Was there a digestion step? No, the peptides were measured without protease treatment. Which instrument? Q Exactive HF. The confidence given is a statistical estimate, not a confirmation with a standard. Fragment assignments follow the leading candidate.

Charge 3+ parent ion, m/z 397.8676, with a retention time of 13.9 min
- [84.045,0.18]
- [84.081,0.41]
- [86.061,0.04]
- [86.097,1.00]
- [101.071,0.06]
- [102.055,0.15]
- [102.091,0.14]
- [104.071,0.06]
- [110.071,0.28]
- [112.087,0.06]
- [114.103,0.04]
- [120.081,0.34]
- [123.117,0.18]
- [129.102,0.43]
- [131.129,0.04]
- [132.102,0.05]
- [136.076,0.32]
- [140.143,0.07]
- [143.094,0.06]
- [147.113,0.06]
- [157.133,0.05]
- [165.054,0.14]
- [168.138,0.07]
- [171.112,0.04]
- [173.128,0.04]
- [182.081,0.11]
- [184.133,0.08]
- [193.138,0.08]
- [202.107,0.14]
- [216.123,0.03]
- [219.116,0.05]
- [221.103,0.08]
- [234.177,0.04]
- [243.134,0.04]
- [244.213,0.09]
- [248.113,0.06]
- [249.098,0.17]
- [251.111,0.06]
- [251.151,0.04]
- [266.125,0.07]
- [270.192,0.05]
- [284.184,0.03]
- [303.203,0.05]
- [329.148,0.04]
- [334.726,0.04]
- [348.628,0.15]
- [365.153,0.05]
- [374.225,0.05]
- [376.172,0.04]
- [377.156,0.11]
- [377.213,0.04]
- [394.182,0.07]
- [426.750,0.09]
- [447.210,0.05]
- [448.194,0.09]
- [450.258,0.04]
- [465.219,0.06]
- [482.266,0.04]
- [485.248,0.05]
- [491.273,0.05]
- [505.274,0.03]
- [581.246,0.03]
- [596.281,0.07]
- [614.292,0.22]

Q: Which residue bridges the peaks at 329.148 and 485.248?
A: The gap comes to 156.100. The residue that fits is arginine (R), residue mass 156.101.

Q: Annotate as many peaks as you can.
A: y1 at 182.08 | y2 at 329.15 | y3 at 485.25 | y4 at 614.29 | b2 at 266.13 | b3 at 394.18 | b4 at 465.22 | y4-H2O at 596.28 | b2-H2O at 248.11 | b2-NH3 at 249.10 | b3-H2O at 376.17 | b3-NH3 at 377.16 | b4-H2O at 447.21 | b4-NH3 at 448.19 | a1 at 101.07 | internal-IE at 243.13 | immonium E-H2O at 84.05 | immonium L/I at 86.10 | immonium E at 102.06 | immonium H at 110.07 | immonium R-NH3 at 112.09 | immonium F at 120.08 | immonium Y at 136.08

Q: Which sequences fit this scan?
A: QHQAIERFY
Confidence: 99%

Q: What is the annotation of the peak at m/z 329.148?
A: Ion y2 is the peak at m/z 329.148: the last 2 residues (FY), charge 1+.

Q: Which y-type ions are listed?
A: y1, y2, y3 and y4.

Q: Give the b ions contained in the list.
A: b2, b3 and b4.